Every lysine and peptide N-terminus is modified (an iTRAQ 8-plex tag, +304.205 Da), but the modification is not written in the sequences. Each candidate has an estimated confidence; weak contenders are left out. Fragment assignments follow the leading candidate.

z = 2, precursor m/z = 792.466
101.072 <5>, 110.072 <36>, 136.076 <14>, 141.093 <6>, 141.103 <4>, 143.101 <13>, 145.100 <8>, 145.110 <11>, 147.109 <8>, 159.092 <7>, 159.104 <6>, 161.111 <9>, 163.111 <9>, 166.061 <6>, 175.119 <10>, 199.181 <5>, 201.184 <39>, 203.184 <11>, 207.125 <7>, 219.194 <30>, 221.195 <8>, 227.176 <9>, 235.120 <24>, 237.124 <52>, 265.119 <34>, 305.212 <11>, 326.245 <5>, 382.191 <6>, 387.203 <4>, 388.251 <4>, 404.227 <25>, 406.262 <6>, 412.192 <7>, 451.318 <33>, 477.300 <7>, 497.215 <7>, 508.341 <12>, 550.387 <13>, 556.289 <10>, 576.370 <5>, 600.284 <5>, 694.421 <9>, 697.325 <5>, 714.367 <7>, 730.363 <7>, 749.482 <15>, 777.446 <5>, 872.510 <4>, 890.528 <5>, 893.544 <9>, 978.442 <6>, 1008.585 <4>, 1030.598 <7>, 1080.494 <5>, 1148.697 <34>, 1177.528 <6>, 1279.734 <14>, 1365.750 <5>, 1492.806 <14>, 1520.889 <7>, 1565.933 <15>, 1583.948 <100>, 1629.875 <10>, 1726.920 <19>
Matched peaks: no assignments
Possible peptides: unknown
Measured neutral mass: 1582.917 Da

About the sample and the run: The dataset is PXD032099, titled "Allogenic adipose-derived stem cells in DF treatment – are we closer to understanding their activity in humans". Species of origin: Homo sapiens. Protein digestion was performed with trypsin. Measured on Q Exactive. Processing: isotope clusters collapsed and converted to charge 1; other peaks left as measured.